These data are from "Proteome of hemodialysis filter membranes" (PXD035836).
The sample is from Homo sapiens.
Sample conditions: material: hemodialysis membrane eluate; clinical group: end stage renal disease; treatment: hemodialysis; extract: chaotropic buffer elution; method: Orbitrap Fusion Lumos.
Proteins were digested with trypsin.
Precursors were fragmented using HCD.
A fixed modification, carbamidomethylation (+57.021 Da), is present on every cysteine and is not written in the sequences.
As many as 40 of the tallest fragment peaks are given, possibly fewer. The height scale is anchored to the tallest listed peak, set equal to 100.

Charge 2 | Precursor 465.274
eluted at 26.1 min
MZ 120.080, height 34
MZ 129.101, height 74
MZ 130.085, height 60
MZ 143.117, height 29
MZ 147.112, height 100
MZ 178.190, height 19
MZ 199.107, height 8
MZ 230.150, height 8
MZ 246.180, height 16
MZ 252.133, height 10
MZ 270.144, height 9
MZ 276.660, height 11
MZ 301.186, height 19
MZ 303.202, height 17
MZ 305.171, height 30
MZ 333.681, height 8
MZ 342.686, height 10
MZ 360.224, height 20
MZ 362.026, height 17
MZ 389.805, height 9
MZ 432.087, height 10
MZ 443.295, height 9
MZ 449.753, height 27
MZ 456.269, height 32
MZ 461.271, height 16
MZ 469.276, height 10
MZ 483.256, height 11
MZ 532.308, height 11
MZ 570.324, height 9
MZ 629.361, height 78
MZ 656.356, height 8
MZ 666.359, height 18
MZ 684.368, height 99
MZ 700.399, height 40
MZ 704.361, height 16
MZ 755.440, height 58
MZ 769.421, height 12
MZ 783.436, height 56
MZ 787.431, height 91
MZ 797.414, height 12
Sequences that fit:
- KPKESNVK, very weak, 25%
- KPKESVNK, very weak, 5%
These differ by one swap of neighbours.
Assignments for the leading candidate:
m/z 147.112: y1
m/z 246.180: y2
m/z 360.224: y3
m/z 570.324: b5
m/z 684.368: b6
m/z 342.686: b6^2
m/z 783.436: b7
m/z 129.101: y1-H2O
m/z 130.085: y1-NH3
m/z 276.660: b5-H2O^2
m/z 666.359: b6-H2O
m/z 333.681: b6-H2O^2
m/z 755.440: a7
m/z 456.269: precursor-H2O^2